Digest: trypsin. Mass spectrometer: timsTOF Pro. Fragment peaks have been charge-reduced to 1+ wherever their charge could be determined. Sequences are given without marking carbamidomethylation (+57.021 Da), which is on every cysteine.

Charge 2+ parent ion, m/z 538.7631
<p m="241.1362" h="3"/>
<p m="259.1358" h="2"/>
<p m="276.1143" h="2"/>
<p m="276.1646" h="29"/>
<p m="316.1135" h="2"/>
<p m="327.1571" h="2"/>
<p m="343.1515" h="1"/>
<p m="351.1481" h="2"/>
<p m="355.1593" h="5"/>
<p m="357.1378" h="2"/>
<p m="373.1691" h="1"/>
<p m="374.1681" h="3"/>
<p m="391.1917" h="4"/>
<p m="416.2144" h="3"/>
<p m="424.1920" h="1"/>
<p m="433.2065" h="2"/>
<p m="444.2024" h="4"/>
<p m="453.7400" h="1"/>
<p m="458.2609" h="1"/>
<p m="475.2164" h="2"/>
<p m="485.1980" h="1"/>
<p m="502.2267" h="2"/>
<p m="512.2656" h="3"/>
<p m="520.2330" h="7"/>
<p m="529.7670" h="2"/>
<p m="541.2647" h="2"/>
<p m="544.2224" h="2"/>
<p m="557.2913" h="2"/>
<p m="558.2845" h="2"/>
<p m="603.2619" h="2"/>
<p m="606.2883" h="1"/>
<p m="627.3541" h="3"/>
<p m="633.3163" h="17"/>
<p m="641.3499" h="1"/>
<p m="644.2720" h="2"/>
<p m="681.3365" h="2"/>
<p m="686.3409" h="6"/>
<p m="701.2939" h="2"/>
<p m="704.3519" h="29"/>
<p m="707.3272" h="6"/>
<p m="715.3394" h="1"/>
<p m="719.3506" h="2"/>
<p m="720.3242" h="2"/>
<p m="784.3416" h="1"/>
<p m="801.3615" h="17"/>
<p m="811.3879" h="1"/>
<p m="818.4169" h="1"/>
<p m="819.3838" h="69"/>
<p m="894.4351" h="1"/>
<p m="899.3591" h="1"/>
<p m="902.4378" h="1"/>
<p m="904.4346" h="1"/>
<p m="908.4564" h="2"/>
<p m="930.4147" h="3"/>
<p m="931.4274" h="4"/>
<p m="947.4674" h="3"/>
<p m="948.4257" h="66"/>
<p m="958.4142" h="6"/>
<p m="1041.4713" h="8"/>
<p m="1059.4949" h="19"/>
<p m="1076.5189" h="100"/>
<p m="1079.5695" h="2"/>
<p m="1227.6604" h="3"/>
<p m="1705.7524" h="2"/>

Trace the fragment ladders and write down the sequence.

The precursor sits at m/z 538.7631 with charge 2+, so the neutral mass is 1075.512 Da.

The y-ion series, read from the C-terminus, with a start of 19.018 (water plus a proton):
y2 276.1646: +257.1468 = a gap, perhaps E + K, or R + T
y3 391.1917: +115.0271 = D
y4 520.2330: +129.0413 = E
y5 633.3163: +113.0833 = L/I
y6 704.3519: +71.0356 = A
y7 819.3838: +115.0319 = D
y8 948.4257: +129.0419 = E
Interval from the last y ion to the full peptide (MH+): 128.09 = K

b ions: N-terminus first, starting mass one proton (1.007):
b? 373.1691: +372.1618 = perhaps W + W
b? 444.2024: +71.0333 = A
b? 557.2913: +113.0889 = L/I
b? 686.3409: +129.0496 = E
b? 801.3615: +115.0206 = D
Step from the final b ion to the whole peptide (MH+ - H2O): 257.15 = a gap, perhaps E + K, or R + T

Together the steps give KEDALED(257.1468 Da), with each open stretch written as its mass. Each L may be isoleucine.

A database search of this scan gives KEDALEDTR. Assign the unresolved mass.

257.1468 Da is TR, whose residues add up to 257.149.
The whole peptide comes to 1075.515 Da, against 1075.512 measured.

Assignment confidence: secure
Peak labels:
259.1358	y2-NH3
276.1646	y2
316.1135	internal EDA
355.1593	b3-H2O
373.1691	b3
374.1681	y3-NH3
391.1917	y3
416.2144	a4
444.2024	b4
502.2267	y4-H2O
520.2330	y4
557.2913	b5
633.3163	y5
686.3409	b6
704.3519	y6
784.3416	b7-NH3
801.3615	b7
819.3838	y7
930.4147	y8-H2O
948.4257	y8
1076.5189	precursor